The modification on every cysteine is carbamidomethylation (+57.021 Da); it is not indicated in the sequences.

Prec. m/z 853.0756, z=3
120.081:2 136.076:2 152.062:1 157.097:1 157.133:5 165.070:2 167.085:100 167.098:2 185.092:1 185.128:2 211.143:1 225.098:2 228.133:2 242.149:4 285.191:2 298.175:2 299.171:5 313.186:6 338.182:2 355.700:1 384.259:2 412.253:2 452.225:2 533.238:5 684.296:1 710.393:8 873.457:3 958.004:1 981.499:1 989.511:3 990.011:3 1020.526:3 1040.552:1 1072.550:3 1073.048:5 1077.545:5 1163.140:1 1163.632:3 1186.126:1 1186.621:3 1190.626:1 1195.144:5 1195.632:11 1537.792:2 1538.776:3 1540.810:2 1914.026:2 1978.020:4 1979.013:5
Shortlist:
- SPLCTFYFSNM(+15.99)LGFYPSITHR isolated at M+3 - very likely, 85%
Modified residues: oxidation on M11 | Formula: C118H168N28O32S2 | Calculated mass: 2553.1821 Da | Matched intensity: 12% | Cleavages seen: 7 of 20 | Protein's organism: Homo sapiens | Neutral mass: 2556.205 Da (M+3 peak) | Order taken from the database: S1-P2, C4-M11, P16-R21
Assignments: y6 at 710.393; y6 2+ at 355.700; y7 +Y at 873.457; y8 +F at 1020.526; y9 +G at 1077.545; y10 +L at 1190.626; b2 +SP at 185.092; b3 +L at 298.175; a2 at 157.097; immonium F at 120.081; immonium Y at 136.076

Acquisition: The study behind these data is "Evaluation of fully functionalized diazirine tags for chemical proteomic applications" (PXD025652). The material is from Homo sapiens. Peptides were produced with trypsin as the protease. Fragment spectra were generated by HCD and measured on Orbitrap Fusion Lumos.